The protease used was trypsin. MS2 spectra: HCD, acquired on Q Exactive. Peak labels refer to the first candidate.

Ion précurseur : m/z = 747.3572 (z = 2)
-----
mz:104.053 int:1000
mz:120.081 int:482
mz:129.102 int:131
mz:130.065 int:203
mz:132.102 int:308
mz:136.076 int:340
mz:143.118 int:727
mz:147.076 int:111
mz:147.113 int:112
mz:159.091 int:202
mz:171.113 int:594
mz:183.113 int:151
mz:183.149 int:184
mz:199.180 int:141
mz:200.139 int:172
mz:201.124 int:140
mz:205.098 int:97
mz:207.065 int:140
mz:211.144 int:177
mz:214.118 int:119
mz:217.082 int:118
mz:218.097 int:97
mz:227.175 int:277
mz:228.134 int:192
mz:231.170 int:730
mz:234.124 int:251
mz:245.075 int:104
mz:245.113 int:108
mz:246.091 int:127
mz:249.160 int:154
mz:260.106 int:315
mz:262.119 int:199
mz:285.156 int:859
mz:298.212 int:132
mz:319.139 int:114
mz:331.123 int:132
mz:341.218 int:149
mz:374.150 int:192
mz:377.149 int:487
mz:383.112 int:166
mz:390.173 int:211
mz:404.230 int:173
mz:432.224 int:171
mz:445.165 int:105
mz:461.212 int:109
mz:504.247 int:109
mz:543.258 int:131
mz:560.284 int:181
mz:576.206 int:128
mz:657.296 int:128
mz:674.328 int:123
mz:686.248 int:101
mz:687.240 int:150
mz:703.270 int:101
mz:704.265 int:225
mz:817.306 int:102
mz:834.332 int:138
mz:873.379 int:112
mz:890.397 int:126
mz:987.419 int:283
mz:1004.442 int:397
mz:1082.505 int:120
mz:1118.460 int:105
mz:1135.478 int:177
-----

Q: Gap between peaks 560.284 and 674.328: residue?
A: The interval measures 114.044 and matches asparagine (N), residue mass 114.043.

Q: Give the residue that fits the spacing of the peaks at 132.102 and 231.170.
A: A residue mass of 99.068, that of valine (V), matches the observed gap of 99.068.

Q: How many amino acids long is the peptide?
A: Length: 14 residues.

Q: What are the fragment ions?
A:
y1 132.102
y2 231.170
b2 171.113
b3 285.156
b4 432.224
b6 560.284
b7 674.328
b9 890.397
b10 1004.442
b11 1135.478
y3-H2O 341.218
b6-NH3 543.258
b7-NH3 657.296
b9-NH3 873.379
b10-NH3 987.419
b11-NH3 1118.460
a2 143.118
a4 404.230
internal QV-CO 200.139
internal FG 205.098
internal VN 214.118
internal SE 217.082
internal NM-CO 218.097
internal QV 228.134
internal NF-CO 234.124
internal NM 246.091
internal MQ 260.106
internal NF 262.119
internal NFG 319.139
internal NSE 331.123
internal NMQ 374.150
internal NSEN 445.165
M immonium 104.053
F immonium 120.081

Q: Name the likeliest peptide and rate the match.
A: AVNFGANSENMQVL
Confidence: confident, 99%

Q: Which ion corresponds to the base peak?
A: The signal at m/z 104.053 corresponds to M immonium, namely the immonium ion of methionine.

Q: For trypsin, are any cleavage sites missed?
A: Zero missed sites.